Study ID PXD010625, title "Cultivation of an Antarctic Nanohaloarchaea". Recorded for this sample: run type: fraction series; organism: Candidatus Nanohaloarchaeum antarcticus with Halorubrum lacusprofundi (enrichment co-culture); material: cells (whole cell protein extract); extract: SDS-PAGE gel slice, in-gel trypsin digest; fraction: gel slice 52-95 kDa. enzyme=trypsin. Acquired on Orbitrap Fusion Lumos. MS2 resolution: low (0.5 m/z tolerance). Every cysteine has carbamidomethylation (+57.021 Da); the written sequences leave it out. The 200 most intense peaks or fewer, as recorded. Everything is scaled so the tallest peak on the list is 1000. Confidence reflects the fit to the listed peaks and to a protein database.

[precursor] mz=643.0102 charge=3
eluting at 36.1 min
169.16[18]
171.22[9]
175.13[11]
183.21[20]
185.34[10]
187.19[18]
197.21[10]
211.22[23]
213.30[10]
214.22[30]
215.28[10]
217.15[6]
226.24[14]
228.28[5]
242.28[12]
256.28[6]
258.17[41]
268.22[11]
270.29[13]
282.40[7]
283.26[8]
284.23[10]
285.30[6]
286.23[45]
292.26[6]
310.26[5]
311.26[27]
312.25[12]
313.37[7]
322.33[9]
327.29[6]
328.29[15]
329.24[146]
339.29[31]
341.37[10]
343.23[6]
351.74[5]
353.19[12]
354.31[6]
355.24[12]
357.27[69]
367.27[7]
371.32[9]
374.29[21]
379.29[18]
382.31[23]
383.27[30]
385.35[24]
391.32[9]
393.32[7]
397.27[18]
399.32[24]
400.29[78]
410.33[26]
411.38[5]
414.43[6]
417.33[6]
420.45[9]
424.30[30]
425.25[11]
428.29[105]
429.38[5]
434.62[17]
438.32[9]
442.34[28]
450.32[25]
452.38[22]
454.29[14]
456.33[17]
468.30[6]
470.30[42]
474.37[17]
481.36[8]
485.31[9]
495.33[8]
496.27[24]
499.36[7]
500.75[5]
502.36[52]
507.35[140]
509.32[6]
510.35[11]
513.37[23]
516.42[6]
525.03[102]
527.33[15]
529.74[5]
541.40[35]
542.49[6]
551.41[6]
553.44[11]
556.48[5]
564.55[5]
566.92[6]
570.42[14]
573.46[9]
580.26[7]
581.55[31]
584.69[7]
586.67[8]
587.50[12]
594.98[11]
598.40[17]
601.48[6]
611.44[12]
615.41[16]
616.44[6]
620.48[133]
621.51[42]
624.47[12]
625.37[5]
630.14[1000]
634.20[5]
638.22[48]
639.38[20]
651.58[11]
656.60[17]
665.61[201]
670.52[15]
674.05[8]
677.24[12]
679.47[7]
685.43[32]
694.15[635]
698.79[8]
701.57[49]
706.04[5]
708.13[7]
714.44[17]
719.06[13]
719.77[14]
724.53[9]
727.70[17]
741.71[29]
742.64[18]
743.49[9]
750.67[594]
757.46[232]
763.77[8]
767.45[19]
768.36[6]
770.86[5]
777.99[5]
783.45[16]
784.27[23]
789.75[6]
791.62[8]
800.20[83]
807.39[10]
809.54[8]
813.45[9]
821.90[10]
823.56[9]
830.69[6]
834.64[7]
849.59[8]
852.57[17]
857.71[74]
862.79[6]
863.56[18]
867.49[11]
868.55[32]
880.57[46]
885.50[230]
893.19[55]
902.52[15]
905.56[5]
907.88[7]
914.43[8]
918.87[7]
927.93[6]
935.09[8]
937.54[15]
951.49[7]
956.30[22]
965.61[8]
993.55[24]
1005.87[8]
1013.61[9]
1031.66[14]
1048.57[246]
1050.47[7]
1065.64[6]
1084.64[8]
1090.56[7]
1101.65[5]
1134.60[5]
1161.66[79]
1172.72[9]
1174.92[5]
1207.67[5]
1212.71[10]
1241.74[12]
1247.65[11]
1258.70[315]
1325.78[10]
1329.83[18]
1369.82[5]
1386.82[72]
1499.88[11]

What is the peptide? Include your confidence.
AAADVLGAPLYQHLGGAFR
Probability correct: 99%

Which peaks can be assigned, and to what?
b3 = 214.22; b4 = 329.24; a5 = 400.29; b5-H2O = 410.33; b5-H2O M+1 = 411.38; b5 = 428.29; b5 M+1 = 429.38; y4 = 450.32; y5 = 507.35; y9++ = 525.03; b6 = 541.40; b6 M+1 = 542.49; y10++ = 581.55; y6 = 620.48; y6 M+1 = 621.51; y11++ = 630.14; y12++ = 665.61; y13++ = 694.15; y14++ = 750.67; y7 = 757.46; y15++ = 800.20; y16++ = 857.71; y8 = 885.50; y17++ = 893.19; y9 = 1048.57; y10 = 1161.66; y11 = 1258.70; y13 = 1386.82